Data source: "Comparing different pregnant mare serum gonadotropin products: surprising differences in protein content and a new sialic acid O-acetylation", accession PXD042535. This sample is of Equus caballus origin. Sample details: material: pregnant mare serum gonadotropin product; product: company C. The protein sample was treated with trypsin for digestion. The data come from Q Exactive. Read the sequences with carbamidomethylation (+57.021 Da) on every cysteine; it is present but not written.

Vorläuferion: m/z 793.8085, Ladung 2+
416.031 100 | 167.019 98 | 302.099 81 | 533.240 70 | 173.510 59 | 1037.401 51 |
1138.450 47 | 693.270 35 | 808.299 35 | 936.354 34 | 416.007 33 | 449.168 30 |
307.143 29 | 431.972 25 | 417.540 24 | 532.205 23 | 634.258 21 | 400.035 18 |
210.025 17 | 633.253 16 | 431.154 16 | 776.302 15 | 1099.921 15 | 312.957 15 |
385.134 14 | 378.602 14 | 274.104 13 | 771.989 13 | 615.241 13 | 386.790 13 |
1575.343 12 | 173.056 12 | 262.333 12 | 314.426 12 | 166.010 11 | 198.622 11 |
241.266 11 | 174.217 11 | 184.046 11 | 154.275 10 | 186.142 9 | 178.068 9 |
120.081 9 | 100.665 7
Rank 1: DGEFTTQDCPECK
Conf.: 99%
Alternatives: none close
Formula: C63H95N17O27S2; Calculated mass: 1585.6025 Da; Bonds covered: 9 of 12; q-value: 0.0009; Protein: Glycoprotein hormones alpha chain (CGA, P01220); Protein positions: 27-39; Residues whose order the peaks leave open: D1-G2, P10-E11, C12-K13
Explained peaks: {"120.081": "immonium F", "173.056": "b2", "274.104": "a3", "302.099": "b3", "307.143": "y2", "431.154": "b4-H2O", "449.168": "b4", "532.205": "b5-H2O", "533.240": "y4", "633.253": "b6-H2O", "634.258": "y10-H2O^2+", "693.270": "y5", "808.299": "y6", "936.354": "y7", "1037.401": "y8", "1138.450": "y9"}